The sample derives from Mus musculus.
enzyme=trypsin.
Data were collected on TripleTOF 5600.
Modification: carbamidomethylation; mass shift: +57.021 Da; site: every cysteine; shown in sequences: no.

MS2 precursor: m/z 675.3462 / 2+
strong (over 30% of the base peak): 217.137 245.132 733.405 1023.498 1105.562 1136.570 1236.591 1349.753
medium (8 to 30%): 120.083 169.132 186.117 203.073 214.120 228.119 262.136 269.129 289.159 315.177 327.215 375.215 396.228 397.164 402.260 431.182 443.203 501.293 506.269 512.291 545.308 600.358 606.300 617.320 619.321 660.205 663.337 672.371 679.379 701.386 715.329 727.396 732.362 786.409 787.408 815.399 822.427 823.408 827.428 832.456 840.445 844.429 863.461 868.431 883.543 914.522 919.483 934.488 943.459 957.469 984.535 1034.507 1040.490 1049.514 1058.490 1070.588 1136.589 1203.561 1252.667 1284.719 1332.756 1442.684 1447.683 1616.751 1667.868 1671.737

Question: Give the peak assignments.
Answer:
262.136,y2
506.269,y4
733.405,y6
832.456,y7
919.483,y8
1034.507,y9
1105.562,y10
1236.591,y11
245.132,b2
844.429,b8
1203.561,b11
957.469,b9-H2O
217.137,a2

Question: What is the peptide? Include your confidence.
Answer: IMADSVNIMLDK [confident, 99%]

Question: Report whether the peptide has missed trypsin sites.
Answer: None were missed.